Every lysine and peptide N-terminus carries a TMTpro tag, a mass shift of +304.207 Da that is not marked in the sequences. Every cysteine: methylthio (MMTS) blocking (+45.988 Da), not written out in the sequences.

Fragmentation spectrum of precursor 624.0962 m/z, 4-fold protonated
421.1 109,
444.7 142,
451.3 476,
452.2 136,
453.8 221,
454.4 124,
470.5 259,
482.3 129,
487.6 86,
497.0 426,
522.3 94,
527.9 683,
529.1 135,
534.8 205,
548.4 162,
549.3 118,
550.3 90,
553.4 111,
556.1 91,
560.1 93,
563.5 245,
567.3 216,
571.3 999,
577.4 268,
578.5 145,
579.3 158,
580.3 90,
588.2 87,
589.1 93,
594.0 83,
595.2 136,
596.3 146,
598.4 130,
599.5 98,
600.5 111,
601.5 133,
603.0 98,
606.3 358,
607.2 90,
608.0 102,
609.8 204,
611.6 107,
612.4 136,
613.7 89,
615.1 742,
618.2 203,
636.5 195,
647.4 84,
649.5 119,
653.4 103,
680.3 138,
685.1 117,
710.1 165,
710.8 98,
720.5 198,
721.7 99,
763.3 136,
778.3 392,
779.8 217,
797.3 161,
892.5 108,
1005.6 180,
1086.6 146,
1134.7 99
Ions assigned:
548.4: y4
763.3: y6 +SQ
892.5: y7 +E
1005.6: y8 +L
1134.7: y9 +E
636.5: y10^2 +H
685.1: y11^2 +P
720.5: y12^2 +A
778.3: y13^2 +D
470.5: b3^2 +SKD
527.9: b4^2 +D
563.5: b5^2 +A
497.0: b8^3 +PHE
Peptide matches:
1. SKDDAPHELESQFILR: 0.99
Elemental formula: C98[13C]14H179N25[15N]4O34
Calculated monoisotopic mass: 2492.3520 Da
Explained intensity: 27%
Bond coverage: 9 of 15
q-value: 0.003
Protein's organism: Homo sapiens
Neutral mass: 2492.356 Da

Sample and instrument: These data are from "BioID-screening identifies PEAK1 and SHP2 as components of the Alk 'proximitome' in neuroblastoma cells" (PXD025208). Source organism: Homo sapiens. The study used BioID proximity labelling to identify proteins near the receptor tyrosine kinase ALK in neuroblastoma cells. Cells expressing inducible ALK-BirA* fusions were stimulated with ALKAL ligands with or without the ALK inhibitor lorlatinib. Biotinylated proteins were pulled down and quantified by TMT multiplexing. Enzyme used for proteolysis: trypsin. Instrument used: Orbitrap Fusion Lumos. Fragmentation used: CID. Fragment m/z values are accurate only to about 0.5.